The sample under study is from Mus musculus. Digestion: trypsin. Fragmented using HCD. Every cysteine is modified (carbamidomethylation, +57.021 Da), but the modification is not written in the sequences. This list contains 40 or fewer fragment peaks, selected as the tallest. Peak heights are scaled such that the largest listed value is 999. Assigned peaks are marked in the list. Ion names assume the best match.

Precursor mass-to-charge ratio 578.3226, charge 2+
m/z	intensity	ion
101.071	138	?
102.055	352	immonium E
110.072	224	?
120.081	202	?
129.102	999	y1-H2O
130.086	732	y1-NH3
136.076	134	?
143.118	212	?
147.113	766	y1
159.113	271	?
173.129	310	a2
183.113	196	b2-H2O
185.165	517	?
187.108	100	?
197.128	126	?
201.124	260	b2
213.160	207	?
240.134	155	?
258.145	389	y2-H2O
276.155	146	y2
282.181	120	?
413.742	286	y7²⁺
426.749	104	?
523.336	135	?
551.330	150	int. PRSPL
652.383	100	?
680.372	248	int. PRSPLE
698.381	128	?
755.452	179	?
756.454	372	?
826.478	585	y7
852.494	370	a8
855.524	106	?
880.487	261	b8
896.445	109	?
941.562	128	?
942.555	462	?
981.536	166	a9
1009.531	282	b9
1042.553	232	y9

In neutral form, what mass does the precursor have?
From (m/z − 1.00728) × 2 we get 1154.631 Da.

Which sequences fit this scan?
- LSEPRSPLEK, confident, 99%

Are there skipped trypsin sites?
1, on the C-terminal side of R5.

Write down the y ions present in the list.
y1, y2, y7 and y9.

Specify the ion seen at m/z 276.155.
m/z 276.155 is assigned as y2, that is, the last 2 residues (EK), charge 1+.

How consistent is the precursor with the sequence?
Taking 578.3220 as the calculated m/z, the error equals +1.0 ppm.